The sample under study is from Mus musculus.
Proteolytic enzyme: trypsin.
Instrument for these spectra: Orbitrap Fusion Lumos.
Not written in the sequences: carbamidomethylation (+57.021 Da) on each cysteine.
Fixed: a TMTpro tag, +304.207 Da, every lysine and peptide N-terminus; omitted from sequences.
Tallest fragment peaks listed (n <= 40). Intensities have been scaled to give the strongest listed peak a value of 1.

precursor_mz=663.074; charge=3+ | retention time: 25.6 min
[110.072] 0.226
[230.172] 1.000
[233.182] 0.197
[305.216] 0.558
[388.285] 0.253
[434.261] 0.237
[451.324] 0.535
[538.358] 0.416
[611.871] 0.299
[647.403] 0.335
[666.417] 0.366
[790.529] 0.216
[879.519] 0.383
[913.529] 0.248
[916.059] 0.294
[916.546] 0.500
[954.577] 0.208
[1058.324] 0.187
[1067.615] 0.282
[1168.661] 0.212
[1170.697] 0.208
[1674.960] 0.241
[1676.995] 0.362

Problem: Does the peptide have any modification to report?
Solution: No, none to report.

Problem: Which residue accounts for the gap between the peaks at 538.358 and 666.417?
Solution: Delta = 128.059; match: glutamine (Q) (residue mass 128.059).

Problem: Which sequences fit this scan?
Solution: EKIENVQSK (prob. 99%)

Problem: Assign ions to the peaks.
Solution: 451.32 is y1+ | 538.36 is y2+ | 666.42 is y3+ | 434.26 is b1+ | 611.87 is b5++ | 305.22 is intact tag